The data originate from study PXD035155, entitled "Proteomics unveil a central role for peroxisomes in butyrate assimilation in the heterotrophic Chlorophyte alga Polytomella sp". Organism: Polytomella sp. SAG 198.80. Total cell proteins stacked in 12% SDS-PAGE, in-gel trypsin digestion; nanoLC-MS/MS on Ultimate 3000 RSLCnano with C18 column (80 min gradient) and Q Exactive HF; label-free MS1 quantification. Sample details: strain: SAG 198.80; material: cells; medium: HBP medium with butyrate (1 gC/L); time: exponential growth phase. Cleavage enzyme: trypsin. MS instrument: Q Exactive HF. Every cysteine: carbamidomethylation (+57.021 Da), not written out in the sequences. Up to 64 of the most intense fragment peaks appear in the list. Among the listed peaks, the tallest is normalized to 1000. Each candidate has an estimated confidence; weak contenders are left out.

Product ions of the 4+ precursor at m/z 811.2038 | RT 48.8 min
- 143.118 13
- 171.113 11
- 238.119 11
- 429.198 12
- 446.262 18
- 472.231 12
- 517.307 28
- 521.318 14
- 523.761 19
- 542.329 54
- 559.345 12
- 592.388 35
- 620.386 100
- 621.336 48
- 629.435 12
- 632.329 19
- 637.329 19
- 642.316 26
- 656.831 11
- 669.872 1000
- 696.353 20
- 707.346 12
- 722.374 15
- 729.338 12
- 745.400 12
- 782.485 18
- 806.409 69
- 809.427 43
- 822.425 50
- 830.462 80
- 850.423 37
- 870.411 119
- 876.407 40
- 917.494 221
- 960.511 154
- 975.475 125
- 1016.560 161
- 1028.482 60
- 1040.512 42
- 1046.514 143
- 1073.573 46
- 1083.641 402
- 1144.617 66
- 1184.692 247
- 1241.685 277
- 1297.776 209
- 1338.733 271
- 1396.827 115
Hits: {"GIMTSYVEKPTPAQAASLVLTPEEVLQLKK": 0.60, "something unlisted": 0.40}
Precursor neutral mass: 3240.786 Da
What each peak is: 629.44: y5; 1083.64: y9; 542.33: y9++; 1184.69: y10; 1297.78: y11; 1396.83: y12; 171.11: b2; 143.12: a2; 696.35: internal PEEVLQ